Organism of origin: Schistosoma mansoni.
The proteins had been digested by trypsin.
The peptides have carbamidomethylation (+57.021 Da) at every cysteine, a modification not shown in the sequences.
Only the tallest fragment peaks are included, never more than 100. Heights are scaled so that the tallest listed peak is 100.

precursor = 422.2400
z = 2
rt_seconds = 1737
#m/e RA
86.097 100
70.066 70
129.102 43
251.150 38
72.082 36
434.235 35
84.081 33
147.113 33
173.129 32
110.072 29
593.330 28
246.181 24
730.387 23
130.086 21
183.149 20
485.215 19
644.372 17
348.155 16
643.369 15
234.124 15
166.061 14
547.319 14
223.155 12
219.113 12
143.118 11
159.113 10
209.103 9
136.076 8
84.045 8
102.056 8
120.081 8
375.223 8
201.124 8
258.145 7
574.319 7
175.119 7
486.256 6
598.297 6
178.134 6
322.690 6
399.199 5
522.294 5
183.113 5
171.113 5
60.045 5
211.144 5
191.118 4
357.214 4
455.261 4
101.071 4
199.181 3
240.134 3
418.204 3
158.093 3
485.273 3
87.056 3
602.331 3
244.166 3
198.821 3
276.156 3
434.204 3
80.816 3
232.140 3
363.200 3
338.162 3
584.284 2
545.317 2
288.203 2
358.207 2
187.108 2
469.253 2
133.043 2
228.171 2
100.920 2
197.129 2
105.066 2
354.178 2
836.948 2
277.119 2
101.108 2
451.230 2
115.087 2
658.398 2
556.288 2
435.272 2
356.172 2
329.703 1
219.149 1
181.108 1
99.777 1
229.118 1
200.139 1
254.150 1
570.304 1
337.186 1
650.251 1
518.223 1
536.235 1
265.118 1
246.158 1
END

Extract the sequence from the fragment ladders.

A neutral mass of 842.465 Da follows from the precursor at m/z 422.2400 with charge 2+.

From a start of water plus a proton (19.018), the y ions read from the C-terminal end:
y1 147.113: +128.095 = K
y2 246.181: +99.068 = V
y3 375.223: +129.042 = E
y4 522.294: +147.071 = F
y5 593.330: +71.036 = A
y6 730.387: +137.057 = H
From the final y ion to the full peptide (MH+): 113.09 = L/I

Reading from the N-terminal end, the b series starts at a proton (1.007):
b2 251.150: +250.143 = maybe H + L/I; order not shown
b4 469.253: +218.103 = maybe A + F; order not shown
b5 598.297: +129.044 = E
Delta (MH+ - H2O - last b): 227.17 = maybe K + V; order not shown

The peptide LHAFEVK is the match, with a theoretical mass of 842.465 Da. These steps cannot tell L from I.

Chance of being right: 0.99
Fragment annotation: 72.082 = imm(V) | 84.045 = imm(E-H2O) | 84.081 = imm(K-NH3) | 86.097 = imm(L/I) | 101.108 = imm(K) | 102.056 = imm(E) | 110.072 = imm(H) | 120.081 = imm(F) | 129.102 = y1-H2O | 130.086 = y1-NH3 | 147.113 = y1 | 223.155 = a2 | 228.171 = y2-H2O | 246.181 = y2 | 251.150 = b2 | 348.155 = int AFE | 356.172 = int HAF | 357.214 = y3-H2O | 375.223 = y3 | 469.253 = b4 | 485.215 = int HAFE | 522.294 = y4 | 570.304 = a5 | 593.330 = y5 | 598.297 = b5 | 730.387 = y6